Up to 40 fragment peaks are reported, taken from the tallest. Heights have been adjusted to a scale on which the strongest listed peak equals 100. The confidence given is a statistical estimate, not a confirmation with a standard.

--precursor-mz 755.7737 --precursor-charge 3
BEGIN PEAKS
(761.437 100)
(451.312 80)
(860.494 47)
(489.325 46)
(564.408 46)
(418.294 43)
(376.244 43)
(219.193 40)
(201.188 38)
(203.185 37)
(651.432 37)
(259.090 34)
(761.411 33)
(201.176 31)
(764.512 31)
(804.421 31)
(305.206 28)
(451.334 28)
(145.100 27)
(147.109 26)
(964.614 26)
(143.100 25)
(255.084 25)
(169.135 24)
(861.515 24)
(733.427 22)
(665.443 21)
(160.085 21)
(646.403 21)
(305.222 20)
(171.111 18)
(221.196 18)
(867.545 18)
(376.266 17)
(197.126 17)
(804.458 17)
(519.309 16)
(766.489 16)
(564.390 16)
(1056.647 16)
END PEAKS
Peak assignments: [(451.31, "y1 +K(itraq8)"), (564.41, "y2 +L"), (665.44, "y3 +T"), (766.49, "y4 +T"), (867.55, "y5 +T"), (964.61, "y6 +P"), (418.29, "b1 +(itraq8)-I"), (646.40, "b3 +LD"), (761.44, "b4 +D"), (860.49, "b5 +V")]
Call: (itraq8)-ILDDVPVGTSPTTTLK(itraq8) (prob. 99%)
Modified residues: an iTRAQ 8-plex tag on the N-terminus and an iTRAQ 8-plex tag on K16
Molecular formula: C87[13C]14H173N23[15N]2O32
Calculated mass: 2264.3089 Da
Matched intensity: 34%
Bonds covered: 10 of 15
Organism: Mus musculus
Measured neutral mass: 2264.299 Da

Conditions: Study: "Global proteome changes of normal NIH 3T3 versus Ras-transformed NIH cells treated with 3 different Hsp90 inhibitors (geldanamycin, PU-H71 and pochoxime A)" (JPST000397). The sample analysed here came from Mus musculus. Sample details: material: cultured fibroblast cells; time: 24 h treatment; medium: DMEM with 10% fetal bovine serum; mixed in run: normal NIH-3T3 and Ras-transformed NIH-3T3 cells treated with vehicle (DMSO), geldanamycin, PU-H71 or pochoxime A. The protease used was trypsin. Tandem mass spectra were obtained on TripleTOF 5600.